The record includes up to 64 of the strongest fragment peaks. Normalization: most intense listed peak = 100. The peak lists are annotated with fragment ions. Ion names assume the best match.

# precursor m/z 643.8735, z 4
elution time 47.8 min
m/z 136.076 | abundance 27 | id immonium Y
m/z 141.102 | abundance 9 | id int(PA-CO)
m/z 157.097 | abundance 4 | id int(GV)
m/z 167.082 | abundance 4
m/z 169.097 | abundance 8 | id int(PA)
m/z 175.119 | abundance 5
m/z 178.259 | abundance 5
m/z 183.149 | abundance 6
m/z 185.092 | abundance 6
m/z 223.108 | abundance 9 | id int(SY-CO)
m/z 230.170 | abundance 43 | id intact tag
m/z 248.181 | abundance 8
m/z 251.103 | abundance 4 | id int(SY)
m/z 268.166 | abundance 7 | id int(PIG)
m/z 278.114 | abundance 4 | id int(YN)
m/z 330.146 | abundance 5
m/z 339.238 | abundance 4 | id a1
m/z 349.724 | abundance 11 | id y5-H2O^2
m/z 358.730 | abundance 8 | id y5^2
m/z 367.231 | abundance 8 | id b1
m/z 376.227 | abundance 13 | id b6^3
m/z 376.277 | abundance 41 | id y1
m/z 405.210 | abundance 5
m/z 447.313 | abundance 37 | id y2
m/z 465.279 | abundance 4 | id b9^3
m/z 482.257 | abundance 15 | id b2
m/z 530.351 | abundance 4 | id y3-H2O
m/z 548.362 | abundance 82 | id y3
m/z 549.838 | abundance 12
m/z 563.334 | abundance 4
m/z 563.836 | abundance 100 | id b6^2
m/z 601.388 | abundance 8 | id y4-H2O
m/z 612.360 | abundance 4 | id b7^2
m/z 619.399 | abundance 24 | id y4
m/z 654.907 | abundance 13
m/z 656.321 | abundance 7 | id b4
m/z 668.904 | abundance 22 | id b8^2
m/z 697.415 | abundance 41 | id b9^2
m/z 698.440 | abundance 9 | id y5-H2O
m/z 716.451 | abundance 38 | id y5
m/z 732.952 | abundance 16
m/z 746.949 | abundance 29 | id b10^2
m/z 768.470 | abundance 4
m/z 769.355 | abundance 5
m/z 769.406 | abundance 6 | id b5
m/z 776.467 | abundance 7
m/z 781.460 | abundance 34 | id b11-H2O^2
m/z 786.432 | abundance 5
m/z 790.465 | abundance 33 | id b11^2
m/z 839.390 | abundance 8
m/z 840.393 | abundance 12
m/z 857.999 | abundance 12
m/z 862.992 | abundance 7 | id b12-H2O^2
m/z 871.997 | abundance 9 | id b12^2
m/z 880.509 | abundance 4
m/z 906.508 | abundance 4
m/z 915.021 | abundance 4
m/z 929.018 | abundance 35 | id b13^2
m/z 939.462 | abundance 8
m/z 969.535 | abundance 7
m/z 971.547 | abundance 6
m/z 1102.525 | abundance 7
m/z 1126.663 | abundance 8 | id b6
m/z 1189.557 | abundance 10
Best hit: [TMT6plex]-HDSSLK[TMT6plex]PIGVSYNPATAK[TMT6plex] [confident]
Modifications: a TMT 6/10/11-plex tag on the N-terminus, a TMT 6/10/11-plex tag on K6 and a TMT 6/10/11-plex tag on K18
Formula: C107[13C]12H193N26[15N]3O33
Calculated monoisotopic mass: 2571.4629 Da
Error: +0.8 ppm
Share of listed intensity explained: 80%
Bond coverage: 16 of 17
Measured neutral mass: 2571.465 Da
Residues whose order the peaks leave open: none

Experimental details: Organism(s): Cricetulus griseus. Experimental condition: tmt channels: CHO-K1-IgG cells, CHL-YN-IgG cells, lung tissue (triplicates); fraction: 12. Protein digestion was performed with trypsin. Precursors were fragmented using HCD; instrument: Orbitrap Fusion Lumos.